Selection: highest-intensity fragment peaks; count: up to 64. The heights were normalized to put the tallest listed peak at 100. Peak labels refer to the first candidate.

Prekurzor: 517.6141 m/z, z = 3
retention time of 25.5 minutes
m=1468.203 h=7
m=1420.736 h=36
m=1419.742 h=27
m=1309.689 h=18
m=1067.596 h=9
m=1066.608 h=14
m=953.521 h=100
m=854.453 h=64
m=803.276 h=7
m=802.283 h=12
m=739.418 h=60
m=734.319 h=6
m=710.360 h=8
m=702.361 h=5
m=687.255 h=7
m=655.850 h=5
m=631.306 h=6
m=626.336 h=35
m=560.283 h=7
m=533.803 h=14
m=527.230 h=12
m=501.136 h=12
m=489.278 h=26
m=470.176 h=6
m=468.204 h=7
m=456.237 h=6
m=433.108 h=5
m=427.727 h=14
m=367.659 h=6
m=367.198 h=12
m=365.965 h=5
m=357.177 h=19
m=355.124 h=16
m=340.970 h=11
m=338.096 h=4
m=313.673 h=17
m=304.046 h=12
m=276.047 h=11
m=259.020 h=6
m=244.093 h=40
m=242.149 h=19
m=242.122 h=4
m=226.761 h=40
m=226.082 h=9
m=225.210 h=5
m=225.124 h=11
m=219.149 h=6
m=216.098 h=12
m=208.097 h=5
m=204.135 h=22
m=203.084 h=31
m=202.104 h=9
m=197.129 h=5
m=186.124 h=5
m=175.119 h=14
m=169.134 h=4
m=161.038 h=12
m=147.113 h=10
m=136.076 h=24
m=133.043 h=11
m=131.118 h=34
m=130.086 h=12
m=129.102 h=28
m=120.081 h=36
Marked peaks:
175.119 y1
216.098 int. NE-CO
225.124 b2-NH3
226.082 int. NE-H2O
242.149 b2
244.093 int. NE
313.673 y5²⁺
357.177 int. NEI
427.727 y7²⁺
468.204 b4-NH3
489.278 y4
533.803 y9²⁺
626.336 y5
739.418 y6
854.453 y7
953.521 y8
1066.608 y9
1309.689 y11
1419.742 y12-H2O
1420.736 y12-H2O iso1
Candidates:
* IQNEIVDLHNSLR, 99%
Mods: none; Formula: C66H111N21O22; Theoretical neutral mass: 1549.8213 Da; Error: -0.5 ppm; Backbone bonds with an ion: 8 of 12; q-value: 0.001; Residues whose order the peaks leave open: I1-Q2, N3-E4, N10-L12

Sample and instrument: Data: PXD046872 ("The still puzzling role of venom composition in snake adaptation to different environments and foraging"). Recorded for this sample: material: venom (pooled per species); extract: in-solution tryptic digest (FASP); setting: wild-caught, Amazon rainforest. The enzyme used for digestion was trypsin. The experiment used Orbitrap Exploris 480 as its mass spectrometer.